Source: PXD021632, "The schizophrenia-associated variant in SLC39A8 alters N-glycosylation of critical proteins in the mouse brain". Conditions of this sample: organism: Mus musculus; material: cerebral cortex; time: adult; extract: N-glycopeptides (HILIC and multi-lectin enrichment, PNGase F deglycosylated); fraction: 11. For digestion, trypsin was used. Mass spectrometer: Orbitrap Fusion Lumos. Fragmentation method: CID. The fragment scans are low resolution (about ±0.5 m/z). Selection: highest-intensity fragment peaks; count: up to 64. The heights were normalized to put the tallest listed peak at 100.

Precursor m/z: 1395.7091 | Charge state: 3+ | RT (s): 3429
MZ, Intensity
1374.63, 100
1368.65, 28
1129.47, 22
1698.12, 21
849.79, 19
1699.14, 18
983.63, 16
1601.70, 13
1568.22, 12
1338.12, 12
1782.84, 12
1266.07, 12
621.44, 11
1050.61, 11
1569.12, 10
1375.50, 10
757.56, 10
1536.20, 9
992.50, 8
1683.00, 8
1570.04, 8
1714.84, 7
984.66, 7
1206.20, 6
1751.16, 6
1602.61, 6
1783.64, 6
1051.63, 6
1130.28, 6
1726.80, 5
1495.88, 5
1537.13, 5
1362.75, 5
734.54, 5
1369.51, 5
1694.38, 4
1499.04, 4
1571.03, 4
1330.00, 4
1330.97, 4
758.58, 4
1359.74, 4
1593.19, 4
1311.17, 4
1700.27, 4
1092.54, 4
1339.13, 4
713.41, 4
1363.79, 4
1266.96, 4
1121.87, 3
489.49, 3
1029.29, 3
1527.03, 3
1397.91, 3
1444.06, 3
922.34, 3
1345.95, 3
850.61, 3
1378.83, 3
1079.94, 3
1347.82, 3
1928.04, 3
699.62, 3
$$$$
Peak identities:
757.56,y6+
983.63,y8+
1397.91,y10+
699.62,y10++
1499.04,y11+
922.34,y14++
1029.29,y16++
1079.94,y17++
1129.47,y18++
1266.07,y21++
1568.22,y26++
1782.84,y30++
621.44,b3+
734.54,b4+
1050.61,b7+
1601.70,b25++
1714.84,b27++
1378.83,y23-H2O++
1683.00,y13+ or y28++
758.58,y6+ M+1
984.66,y8+ M+1
1051.63,b7+ M+1
Proposed peptide: [+229.1629]-IYDISNDM[+15.9949]TIN[+0.9840]EGTN[+0.9840]VTLTC[+57.0215]LATGK[+229.1629]PEPVISWR 0.60; else [+229.1629]-IYDISN[+0.9840]DM[+15.9949]TINEGTN[+0.9840]VTLTC[+57.0215]LATGK[+229.1629]PEPVISWR 0.10
The fragments leave the site open.
Observed mass: 4184.105 Da